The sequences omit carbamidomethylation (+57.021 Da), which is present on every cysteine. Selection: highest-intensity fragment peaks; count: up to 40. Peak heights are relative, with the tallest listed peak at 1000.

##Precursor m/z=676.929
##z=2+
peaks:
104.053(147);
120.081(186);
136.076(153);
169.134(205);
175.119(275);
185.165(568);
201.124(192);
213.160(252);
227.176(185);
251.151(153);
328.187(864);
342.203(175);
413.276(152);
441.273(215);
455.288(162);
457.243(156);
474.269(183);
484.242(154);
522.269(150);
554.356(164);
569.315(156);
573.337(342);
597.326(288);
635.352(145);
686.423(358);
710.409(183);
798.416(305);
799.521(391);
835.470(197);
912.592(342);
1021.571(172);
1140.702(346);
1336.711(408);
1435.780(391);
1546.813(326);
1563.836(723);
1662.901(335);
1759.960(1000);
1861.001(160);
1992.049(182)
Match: IVDILLLVQQAK, probability 0.99
Modifications: none
Explained intensity: 39%
Backbone bonds with an ion: 7 of 11
From protein: Helicase, putative (Tb09.211.4430, Q38D68)
Protein positions: 1027-1038
Taxon: Trypanosoma brucei
Neutral mass: 1351.843 Da
Matched peaks:
328.187 → b3+
185.165 → a2+
686.423 → y6+
1140.702 → y10+
573.337 → y5+
912.592 → y8+
213.160 → b2+
441.273 → b4+
201.124 → y2-NH3+
474.269 → y4+
342.203 → int. DIL
554.356 → b5+
455.288 → int. DILL
457.243 → y4-NH3+
413.276 → a4+

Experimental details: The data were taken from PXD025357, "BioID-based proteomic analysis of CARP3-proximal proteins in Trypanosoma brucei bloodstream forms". Species of origin: Trypanosoma brucei. Protease for the digest: trypsin. Acquisition was done on Q Exactive. Multiply charged fragments may be listed at their singly charged m/z, since the data were charge-deconvoluted.